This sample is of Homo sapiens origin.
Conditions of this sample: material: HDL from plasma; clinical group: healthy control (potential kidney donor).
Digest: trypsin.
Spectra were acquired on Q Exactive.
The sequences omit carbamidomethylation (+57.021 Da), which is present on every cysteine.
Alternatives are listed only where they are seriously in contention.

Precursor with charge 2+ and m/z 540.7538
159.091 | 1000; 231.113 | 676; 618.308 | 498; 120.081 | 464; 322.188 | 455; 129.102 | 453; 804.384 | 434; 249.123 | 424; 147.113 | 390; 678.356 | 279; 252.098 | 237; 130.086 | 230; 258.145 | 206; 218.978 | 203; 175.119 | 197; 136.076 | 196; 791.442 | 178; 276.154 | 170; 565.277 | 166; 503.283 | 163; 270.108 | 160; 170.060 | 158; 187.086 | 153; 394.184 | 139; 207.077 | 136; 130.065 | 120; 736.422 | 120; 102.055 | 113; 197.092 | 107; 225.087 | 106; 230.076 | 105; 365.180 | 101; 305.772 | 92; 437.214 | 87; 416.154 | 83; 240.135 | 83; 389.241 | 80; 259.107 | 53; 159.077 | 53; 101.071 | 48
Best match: EFWDNLEK (confidence 99%)
Formula: C50H69N11O16; Precursor mass error: +0.6 ppm; Intensity explained: 55%; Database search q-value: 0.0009; Precursor neutral mass: 1079.493 Da; Termini: one end was not made by the enzyme
Ion assignments: 102.055 a1+; 120.081 F immonium; 129.102 y1-H2O+; 130.086 y1-NH3+; 147.113 y1+; 159.091 W immonium; 230.076 internal-DN; 249.123 a2+; 258.145 y2-H2O+; 259.107 b2-H2O+; 276.154 y2+; 389.241 y3+; 394.184 y6-NH3++; 416.154 internal-WDN; 503.283 y4+; 618.308 y5+; 804.384 y6+